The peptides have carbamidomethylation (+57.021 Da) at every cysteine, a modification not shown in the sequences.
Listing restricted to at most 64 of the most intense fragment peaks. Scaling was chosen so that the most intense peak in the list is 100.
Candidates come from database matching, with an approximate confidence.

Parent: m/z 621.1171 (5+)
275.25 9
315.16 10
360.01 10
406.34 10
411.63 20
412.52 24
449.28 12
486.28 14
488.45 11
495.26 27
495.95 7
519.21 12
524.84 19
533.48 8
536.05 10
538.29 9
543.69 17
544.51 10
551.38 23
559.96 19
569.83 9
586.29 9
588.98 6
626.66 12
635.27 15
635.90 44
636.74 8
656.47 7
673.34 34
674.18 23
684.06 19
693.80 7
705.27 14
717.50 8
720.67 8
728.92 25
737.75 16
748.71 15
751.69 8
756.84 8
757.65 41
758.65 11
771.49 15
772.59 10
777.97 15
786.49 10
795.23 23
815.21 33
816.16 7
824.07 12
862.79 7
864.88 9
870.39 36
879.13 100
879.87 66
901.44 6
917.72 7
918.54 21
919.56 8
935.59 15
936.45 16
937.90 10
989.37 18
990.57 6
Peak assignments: 275.25 is y3, 412.52 is y4, 559.96 is y10++, 656.47 is y6, 673.34 is y12++, 684.06 is b12++, 737.75 is y13++, 757.65 is b13++, 771.49 is y7, 795.23 is y14++, 815.21 is b14++, 879.13 is b15++, 901.44 is y8-NH3, 918.54 is y8, 919.56 is y8 M+1, 935.59 is b16++
Suggested sequence: IKVDEFVTHSLPFDQINEAFDLMHAGK (prob. 99%)
PTMs: none | Monoisotopic mass: 3100.5328 Da | Precursor mass error: +5.3 ppm | Backbone bonds with an ion: 11 of 26 | Protein: Alcohol dehydrogenase class-3 (ADH5, Q3ZC42) | Residues: 340-366 | Organism: Bos taurus

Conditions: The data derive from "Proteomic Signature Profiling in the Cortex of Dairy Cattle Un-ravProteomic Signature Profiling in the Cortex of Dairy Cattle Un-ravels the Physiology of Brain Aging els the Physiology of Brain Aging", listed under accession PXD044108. The sample material stems from Bos taurus. Experimental condition: material: brain cortex; health: healthy; treatment: adult (7-12 years). Digestion of the proteins employed trypsin. MS/MS on LTQ Orbitrap, fragmentation by CID. The fragment scans are low resolution (about ±0.5 m/z).